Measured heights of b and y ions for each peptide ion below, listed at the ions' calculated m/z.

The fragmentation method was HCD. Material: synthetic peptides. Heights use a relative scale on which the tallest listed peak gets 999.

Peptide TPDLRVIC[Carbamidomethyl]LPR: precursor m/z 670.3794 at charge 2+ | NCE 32
175.119 63 y_1
199.108 9 b_2
272.172 31 y_2
314.135 16 b_3
385.256 12 y_3
427.219 7 b_4
457.274 23 y_7^2+
478.255 12 b_8^2+
513.816 999 y_8^2+
545.286 23 y_4
571.329 125 y_9^2+
583.320 22 b_5
583.324 22 b_10^2+
619.856 36 y_10^2+
658.370 43 y_5
682.388 5 b_6
757.439 56 y_6
795.472 8 b_7
955.503 15 b_8
1068.587 40 b_9
1165.640 8 b_10

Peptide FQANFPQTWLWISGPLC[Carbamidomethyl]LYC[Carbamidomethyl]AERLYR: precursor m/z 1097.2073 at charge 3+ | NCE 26
175.119 32 y_1
276.134 693 b_2
304.187 14 y_4^2+
347.171 237 b_3
404.227 14 y_6^2+
461.214 256 b_4
484.243 29 y_7^2+
565.774 19 y_8^2+
607.367 15 y_4
608.283 517 b_5
622.316 15 y_9^2+
702.332 29 y_10^2+
705.336 13 b_6
807.400 42 y_12^2+
833.394 11 b_7
835.911 114 y_13^2+
879.427 203 y_14^2+
934.442 22 b_8
935.969 120 y_15^2+
1029.008 225 y_16^2+
1085.550 169 y_17^2+
1120.521 22 b_9
1178.590 123 y_18^2+
1229.114 96 y_19^2+
1233.605 22 b_10
1293.143 47 y_20^2+
1341.670 999 y_21^2+
1415.204 106 y_22^2+
1472.225 91 y_23^2+
1507.744 162 y_24^2+

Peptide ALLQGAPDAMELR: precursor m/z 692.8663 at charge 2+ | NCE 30
175.119 51 y_1
185.128 298 b_2
288.203 77 y_2
298.213 112 b_3
416.205 96 y_7^2+
417.246 40 y_3
426.271 53 b_4
483.293 22 b_5
544.264 24 y_10^2+
548.286 38 y_4
554.330 30 b_6
600.806 24 y_11^2+
619.323 310 y_5
734.350 38 y_6
831.403 999 y_7
902.440 162 y_8
959.461 909 y_9
1087.520 240 y_10
1200.604 80 y_11

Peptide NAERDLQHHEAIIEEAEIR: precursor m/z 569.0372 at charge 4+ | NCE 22
175.119 77 y_1
244.645 62 y_4^2+
288.203 117 y_2
373.688 68 y_6^2+
417.246 165 y_3
430.230 54 y_7^2+
434.538 30 b_11^3+
472.232 71 b_12^3+
488.283 420 y_4
509.927 75 b_13^3+
552.941 291 b_14^3+
595.955 210 b_15^3+
617.325 373 y_5
651.303 235 b_11^2+
707.845 999 b_12^2+
746.368 318 y_6
764.387 452 b_13^2+
828.908 145 b_14^2+
859.452 53 y_7
893.429 91 b_15^2+

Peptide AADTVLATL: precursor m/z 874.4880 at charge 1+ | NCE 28
233.150 195 y_2
258.108 151 b_3
359.156 449 b_4
417.271 75 y_4
458.225 999 b_5
571.309 821 b_6
642.346 471 b_7
743.393 164 b_8

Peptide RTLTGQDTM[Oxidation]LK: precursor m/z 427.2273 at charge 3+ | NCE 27
147.113 243 y_1
236.648 37 b_4^2+
258.156 210 b_2
260.197 121 y_2
312.157 37 y_5^2+
371.240 809 b_3
407.232 84 y_3
472.288 615 b_4
508.280 344 y_4
529.309 585 b_5
623.307 999 y_5
657.368 109 b_6
751.365 64 y_6
808.387 136 y_7

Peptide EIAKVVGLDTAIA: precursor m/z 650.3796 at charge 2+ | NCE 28
203.139 675 y_2
243.134 128 b_2
274.176 44 y_3
314.171 31 b_3
375.224 22 y_4
405.758 12 b_8^2+
442.266 52 b_4
463.271 97 b_9^2+
490.251 21 y_5
513.795 832 b_10^2+
541.334 137 b_5
549.314 261 b_11^2+
603.335 5 y_6
605.856 43 b_12^2+
640.403 193 b_6
660.356 15 y_7
697.424 34 b_7
759.425 13 y_8
810.508 151 b_8
925.535 146 b_9
986.588 12 y_10
1026.583 113 b_10
1057.625 39 y_11
1097.620 999 b_11
1210.704 6 b_12

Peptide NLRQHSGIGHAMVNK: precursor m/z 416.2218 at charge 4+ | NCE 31
147.113 660 y_1
228.134 41 b_2
261.156 663 y_2
325.180 452 b_5^2+
350.184 149 y_6^2+
360.224 396 y_3
367.528 847 b_10^3+
368.696 277 b_6^2+
378.695 216 y_7^2+
384.235 189 b_3
391.207 461 b_11^3+
397.207 462 b_7^2+
435.237 65 y_8^2+
453.749 197 b_8^2+
463.747 145 y_9^2+
478.918 52 y_13^3+
482.260 999 b_9^2+
491.265 647 y_4
507.263 316 y_10^2+
512.294 299 b_4
550.789 799 b_10^2+
562.302 701 y_5
575.793 124 y_11^2+
586.308 593 b_11^2+
649.353 154 b_5
651.828 75 b_12^2+
701.362 54 b_13^2+
736.385 48 b_6
756.382 206 y_7
906.490 50 b_8
963.512 201 b_9

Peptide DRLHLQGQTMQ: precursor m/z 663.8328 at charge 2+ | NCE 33
147.076 999 y_1
272.135 80 b_2
278.117 73 y_2
318.185 16 b_5^2+
379.165 30 y_3
382.214 201 b_6^2+
385.219 64 b_3
410.725 118 b_7^2+
474.754 456 b_8^2+
522.278 239 b_4
525.278 505 b_9^2+
590.798 82 b_10^2+
635.362 241 b_5
763.421 240 b_6
820.442 101 b_7
948.501 126 b_8
1049.549 62 b_9
1180.589 77 b_10